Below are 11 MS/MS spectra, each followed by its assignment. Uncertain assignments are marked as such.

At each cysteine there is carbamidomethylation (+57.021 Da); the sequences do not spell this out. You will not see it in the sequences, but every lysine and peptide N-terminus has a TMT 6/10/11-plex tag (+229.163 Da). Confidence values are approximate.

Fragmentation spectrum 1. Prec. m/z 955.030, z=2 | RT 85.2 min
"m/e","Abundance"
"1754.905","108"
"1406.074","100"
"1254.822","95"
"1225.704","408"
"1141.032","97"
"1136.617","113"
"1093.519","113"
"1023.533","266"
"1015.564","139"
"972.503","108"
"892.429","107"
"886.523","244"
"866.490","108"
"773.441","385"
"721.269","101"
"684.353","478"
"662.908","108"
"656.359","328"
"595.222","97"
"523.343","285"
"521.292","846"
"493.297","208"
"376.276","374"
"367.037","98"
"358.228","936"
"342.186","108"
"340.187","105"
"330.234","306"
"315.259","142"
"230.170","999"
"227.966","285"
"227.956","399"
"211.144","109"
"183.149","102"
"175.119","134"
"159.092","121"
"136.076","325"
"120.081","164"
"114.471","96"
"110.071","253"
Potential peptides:
1) QYYPLEISYFK (almost certain)
Identified fragments: 120.081 -> immonium F, 136.076 -> immonium Y, 183.149 -> PL-CO internal, 211.144 -> PL internal, 230.170 -> tag ion, 330.234 -> a1, 340.187 -> PLE internal, 358.228 -> b1, 376.276 -> y1, 493.297 -> a2, 521.292 -> b2, 523.343 -> y2, 656.359 -> a3, 684.353 -> b3, 773.441 -> y4, 886.523 -> y5, 1015.564 -> y6, 1023.533 -> b6, 1136.617 -> b7, 1225.704 -> y8

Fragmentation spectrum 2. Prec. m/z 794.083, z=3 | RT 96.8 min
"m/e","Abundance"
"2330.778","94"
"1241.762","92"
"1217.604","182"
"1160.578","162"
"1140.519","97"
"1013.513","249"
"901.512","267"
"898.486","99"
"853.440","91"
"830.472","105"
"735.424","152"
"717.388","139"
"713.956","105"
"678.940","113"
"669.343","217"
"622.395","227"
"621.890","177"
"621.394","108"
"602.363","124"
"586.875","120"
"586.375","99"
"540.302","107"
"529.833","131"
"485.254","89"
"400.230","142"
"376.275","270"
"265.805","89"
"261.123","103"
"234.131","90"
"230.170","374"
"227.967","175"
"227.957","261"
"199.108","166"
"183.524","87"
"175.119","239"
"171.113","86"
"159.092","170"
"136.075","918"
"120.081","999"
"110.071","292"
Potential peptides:
1) IQTYYDFGYVALDISQVR (almost certain)
Identified fragments: 120.081 -> immonium F, 136.075 -> immonium Y, 171.113 -> VA internal, 175.119 -> y1, 230.170 -> tag ion, 602.363 -> y5, 717.388 -> y6, 735.424 -> b4, 830.472 -> y7, 898.486 -> b5, 901.512 -> y8, 1013.513 -> b6, 1160.578 -> b7, 1217.604 -> b8

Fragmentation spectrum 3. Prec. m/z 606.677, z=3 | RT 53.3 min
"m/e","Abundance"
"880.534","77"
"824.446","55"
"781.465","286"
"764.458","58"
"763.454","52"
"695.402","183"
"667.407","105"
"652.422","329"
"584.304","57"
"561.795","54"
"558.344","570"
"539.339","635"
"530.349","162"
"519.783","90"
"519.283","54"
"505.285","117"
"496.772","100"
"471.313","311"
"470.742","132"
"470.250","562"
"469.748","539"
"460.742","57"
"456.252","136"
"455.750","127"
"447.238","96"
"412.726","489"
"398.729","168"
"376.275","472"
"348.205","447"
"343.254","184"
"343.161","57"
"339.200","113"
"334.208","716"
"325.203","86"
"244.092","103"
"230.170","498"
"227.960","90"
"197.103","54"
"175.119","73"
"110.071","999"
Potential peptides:
1) LQSHENVEIYK (almost certain)
Identified fragments: 110.071 -> immonium H, 230.170 -> tag ion, 244.092 -> EN internal, 339.200 -> b4-H2O^2, 343.161 -> ENV internal, 343.254 -> b1, 348.205 -> b4^2, 376.275 -> y1, 412.726 -> b5^2, 460.742 -> b6-H2O^2, 469.748 -> b6^2, 470.250 -> b6^2+i, 471.313 -> b2, 519.283 -> b7^2, 530.349 -> a3, 539.339 -> y2, 558.344 -> b3, 652.422 -> y3, 667.407 -> a4, 695.402 -> b4, 763.454 -> y4-H2O, 781.465 -> y4, 824.446 -> b5, 880.534 -> y5

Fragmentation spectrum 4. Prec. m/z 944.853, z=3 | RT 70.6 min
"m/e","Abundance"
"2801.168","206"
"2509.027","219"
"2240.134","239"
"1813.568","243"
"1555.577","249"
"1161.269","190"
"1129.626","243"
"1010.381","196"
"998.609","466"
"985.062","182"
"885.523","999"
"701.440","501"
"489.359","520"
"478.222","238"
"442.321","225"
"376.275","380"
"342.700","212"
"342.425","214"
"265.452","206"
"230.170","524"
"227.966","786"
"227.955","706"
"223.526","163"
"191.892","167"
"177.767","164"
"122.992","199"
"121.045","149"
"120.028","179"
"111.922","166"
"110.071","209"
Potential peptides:
1) VISQLDLPHSQQQALDEPDLK (highly likely)
Identified fragments: 110.071 -> immonium H, 230.170 -> tag ion, 376.275 -> y1, 442.321 -> b2, 489.359 -> y2, 701.440 -> y4, 885.523 -> b6, 998.609 -> b7, 1129.626 -> y8

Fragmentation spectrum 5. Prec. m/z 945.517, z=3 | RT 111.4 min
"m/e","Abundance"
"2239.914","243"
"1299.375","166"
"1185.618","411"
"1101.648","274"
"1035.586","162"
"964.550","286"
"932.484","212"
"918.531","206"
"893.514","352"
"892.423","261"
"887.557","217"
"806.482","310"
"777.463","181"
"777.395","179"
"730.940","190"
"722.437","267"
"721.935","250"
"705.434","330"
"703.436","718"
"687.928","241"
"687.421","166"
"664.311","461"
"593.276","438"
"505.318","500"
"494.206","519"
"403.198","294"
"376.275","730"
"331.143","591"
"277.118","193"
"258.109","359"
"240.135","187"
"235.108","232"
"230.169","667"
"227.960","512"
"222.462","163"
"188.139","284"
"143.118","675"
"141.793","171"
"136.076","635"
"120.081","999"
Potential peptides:
1) FVINIAVDFISSNPGVGNEGSVITR (about even)
Identified fragments: 120.081 -> immonium F, 230.169 -> tag ion, 703.436 -> b4, 887.557 -> b6, 932.484 -> y9, 1101.648 -> b8, 1185.618 -> y12

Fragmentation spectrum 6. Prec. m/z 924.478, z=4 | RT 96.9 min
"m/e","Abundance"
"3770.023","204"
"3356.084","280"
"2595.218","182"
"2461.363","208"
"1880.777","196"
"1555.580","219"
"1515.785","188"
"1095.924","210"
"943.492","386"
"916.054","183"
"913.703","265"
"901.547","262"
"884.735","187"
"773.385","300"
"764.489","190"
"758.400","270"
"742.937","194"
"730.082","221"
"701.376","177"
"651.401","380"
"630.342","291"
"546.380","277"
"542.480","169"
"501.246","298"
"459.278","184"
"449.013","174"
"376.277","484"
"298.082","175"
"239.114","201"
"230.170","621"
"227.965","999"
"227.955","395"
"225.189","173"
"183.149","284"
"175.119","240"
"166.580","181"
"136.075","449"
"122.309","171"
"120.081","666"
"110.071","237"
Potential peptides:
1) SAAGGGAGNEFDDEPPLLEELGINPNHIFQK (highly likely)
Identified fragments: 110.071 -> immonium H, 120.081 -> immonium F, 230.170 -> tag ion, 376.277 -> y1, 459.278 -> b3, 630.342 -> b6, 651.401 -> y3, 701.376 -> b7, 730.082 -> y17^3, 758.400 -> b8, 764.489 -> y4, 901.547 -> y5

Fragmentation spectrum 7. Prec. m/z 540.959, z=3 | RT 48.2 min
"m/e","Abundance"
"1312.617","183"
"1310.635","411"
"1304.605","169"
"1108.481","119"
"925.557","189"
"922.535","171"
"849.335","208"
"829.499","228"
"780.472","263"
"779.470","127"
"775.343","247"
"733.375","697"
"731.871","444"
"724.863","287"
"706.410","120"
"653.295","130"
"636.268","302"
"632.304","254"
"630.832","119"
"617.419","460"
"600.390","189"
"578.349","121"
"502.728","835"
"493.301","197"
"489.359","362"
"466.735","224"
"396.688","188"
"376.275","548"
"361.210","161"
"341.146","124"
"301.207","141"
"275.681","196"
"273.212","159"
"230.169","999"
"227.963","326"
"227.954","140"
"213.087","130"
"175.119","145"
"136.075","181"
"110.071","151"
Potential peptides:
1) MCDRPDQLK (almost certain)
Identified fragments: 230.169 -> tag ion, 341.146 -> PDQ internal, 361.210 -> b1, 376.275 -> y1, 396.688 -> b4^2, 489.359 -> y2, 493.301 -> y6^2, 502.728 -> b6^2, 600.390 -> y3-NH3, 617.419 -> y3, 630.832 -> y8^2, 636.268 -> b3, 775.343 -> b4-NH3, 829.499 -> y5

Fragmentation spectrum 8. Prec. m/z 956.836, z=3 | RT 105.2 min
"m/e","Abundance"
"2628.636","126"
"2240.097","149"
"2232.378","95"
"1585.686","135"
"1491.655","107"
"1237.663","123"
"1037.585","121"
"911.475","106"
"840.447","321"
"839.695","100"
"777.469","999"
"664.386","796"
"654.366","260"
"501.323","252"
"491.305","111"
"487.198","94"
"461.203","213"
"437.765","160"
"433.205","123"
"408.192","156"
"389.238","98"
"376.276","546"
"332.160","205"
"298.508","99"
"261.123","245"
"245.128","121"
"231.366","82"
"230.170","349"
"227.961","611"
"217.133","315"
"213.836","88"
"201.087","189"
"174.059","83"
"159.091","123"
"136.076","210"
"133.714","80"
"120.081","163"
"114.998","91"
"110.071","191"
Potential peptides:
1) GTLYIPYAEIAEPFYAWYDK (almost certain)
Identified fragments: 120.081 -> immonium F, 136.076 -> immonium Y, 159.091 -> immonium W, 201.087 -> AE internal, 217.133 -> PF-CO internal, 230.170 -> tag ion, 245.128 -> PF internal, 261.123 -> PY internal, 332.160 -> PYA internal, 376.276 -> y1, 408.192 -> PFY internal, 461.203 -> PYAE internal, 491.305 -> y2, 501.323 -> b3, 654.366 -> y3, 664.386 -> b4, 777.469 -> b5, 840.447 -> y4, 911.475 -> y5, 1037.585 -> b7, 1237.663 -> b9

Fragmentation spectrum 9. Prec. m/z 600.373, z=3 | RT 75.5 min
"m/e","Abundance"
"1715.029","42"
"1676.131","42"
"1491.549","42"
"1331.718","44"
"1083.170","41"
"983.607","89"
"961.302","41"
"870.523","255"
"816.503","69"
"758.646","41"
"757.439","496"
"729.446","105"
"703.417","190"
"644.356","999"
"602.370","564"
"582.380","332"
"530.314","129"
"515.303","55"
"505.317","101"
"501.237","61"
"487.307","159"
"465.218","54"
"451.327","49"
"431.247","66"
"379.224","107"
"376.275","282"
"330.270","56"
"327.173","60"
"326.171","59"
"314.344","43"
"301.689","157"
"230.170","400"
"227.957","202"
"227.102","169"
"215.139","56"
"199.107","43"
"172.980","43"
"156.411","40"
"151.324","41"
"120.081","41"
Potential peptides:
1) GSGVNILLITPEK (almost certain)
Identified fragments: 199.107 -> TP internal, 215.139 -> IT internal, 227.102 -> PE internal, 230.170 -> tag ion, 301.689 -> y3^2, 376.275 -> y1, 431.247 -> b3, 487.307 -> y2-H2O, 505.317 -> y2, 530.314 -> b4, 602.370 -> y3, 644.356 -> b5, 703.417 -> y4, 729.446 -> a6, 757.439 -> b6, 816.503 -> y5, 870.523 -> b7, 983.607 -> b8

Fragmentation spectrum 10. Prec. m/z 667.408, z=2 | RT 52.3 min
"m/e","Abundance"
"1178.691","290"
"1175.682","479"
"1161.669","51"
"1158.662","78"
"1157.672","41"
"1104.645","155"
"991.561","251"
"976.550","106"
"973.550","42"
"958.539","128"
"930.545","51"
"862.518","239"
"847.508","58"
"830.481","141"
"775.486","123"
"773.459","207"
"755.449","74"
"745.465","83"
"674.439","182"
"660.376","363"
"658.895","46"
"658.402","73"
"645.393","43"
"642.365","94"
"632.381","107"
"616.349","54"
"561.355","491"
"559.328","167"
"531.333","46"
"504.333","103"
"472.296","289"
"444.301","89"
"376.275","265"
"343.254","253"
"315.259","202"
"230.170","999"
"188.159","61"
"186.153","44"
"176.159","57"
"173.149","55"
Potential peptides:
1) LESTIGQK (almost certain)
Identified fragments: 230.170 -> tag ion, 315.259 -> a1, 343.254 -> b1, 376.275 -> y1, 444.301 -> a2, 472.296 -> b2, 504.333 -> y2, 531.333 -> a3, 559.328 -> b3, 561.355 -> y3, 632.381 -> a4, 642.365 -> b4-H2O, 658.402 -> parent-H2O^2, 658.895 -> parent-NH3^2, 660.376 -> b4, 674.439 -> y4, 745.465 -> a5, 755.449 -> b5-H2O, 773.459 -> b5, 775.486 -> y5, 830.481 -> b6, 862.518 -> y6, 930.545 -> a7, 958.539 -> b7, 973.550 -> y7-H2O, 991.561 -> y7

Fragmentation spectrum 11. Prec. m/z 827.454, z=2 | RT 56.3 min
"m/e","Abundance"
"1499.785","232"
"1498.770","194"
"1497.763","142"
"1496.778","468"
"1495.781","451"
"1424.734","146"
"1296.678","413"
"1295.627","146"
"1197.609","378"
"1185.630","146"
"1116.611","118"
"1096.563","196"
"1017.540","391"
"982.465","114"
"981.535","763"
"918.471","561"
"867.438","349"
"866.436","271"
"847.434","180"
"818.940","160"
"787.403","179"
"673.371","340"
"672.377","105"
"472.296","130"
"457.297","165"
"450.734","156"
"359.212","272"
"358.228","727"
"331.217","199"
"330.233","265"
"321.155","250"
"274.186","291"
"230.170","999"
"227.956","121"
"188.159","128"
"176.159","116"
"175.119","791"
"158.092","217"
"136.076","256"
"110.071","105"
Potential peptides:
1) QVTDSSAVVSIYR (almost certain)
Identified fragments: 136.076 -> immonium Y, 158.092 -> y1-NH3, 175.119 -> y1, 230.170 -> tag ion, 321.155 -> y2-NH3, 330.233 -> a1, 358.228 -> b1, 457.297 -> b2, 673.371 -> b4, 818.940 -> parent-NH3^2, 847.434 -> b6, 918.471 -> b7, 981.535 -> y9, 1017.540 -> b8, 1096.563 -> y10, 1116.611 -> b9, 1185.630 -> b10-H2O, 1197.609 -> y11, 1296.678 -> y12

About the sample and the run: Source species: Drosophila melanogaster. The study asks how the Cul4-DDB1 substrate receptor BRWD3 controls H3K4 methylation in Drosophila. Anti-HA immunoprecipitates from embryos expressing BRWD3-HA and from Oregon-R control embryos (three biological replicates each) were TMT-labelled, pooled and analysed together to find BRWD3 interactors. Conditions of this sample: material: embryos; time: 18-24 h after egg laying; extract: anti-HA immunoprecipitation; mixed conditions: BRWD3-HA IP and Oregon-R control IP, 3 replicates each. Peptides were generated by digestion with trypsin. MS instrument: Orbitrap Fusion | fragmentation: HCD.